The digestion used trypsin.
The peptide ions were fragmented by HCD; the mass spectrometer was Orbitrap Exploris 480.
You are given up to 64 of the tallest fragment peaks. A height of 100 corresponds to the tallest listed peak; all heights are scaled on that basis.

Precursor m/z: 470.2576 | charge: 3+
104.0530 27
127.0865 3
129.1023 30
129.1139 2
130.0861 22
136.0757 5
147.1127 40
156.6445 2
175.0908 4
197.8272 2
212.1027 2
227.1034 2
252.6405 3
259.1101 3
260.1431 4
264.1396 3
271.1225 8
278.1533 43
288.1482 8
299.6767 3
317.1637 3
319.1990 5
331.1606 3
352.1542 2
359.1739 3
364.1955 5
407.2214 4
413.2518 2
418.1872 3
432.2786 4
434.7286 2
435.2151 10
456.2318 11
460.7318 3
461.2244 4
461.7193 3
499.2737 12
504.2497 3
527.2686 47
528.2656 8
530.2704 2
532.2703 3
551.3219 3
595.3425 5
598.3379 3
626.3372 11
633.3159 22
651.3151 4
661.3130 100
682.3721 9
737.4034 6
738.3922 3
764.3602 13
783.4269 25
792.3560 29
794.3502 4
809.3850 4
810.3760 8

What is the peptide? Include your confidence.
NRANAVTSYLTAK, probability 99%

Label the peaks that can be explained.
527.2686 is b5, 147.1127 is y1, 129.1023 is y1-H2O, 783.4269 is y7, 130.0861 is y1-NH3, 499.2737 is a5, 456.2318 is b4, 626.3372 is b6, 682.3721 is y6, 595.3425 is y5, 319.1990 is y3, 136.0757 is imm(Y), 364.1955 is b7^2, 432.2786 is y4, 598.3379 is a6, 264.1396 is b5^2, 129.1139 is imm(R)
Apparently also in the isolation window: MRFPEMK, 2+, precursor 469.73. Ions: 278.1533 is y2, 288.1482 is b2, 435.2151 is b3, 504.2497 is y4, 532.2703 is b4, 651.3151 is y5, 661.3130 is b5, 792.3560 is b6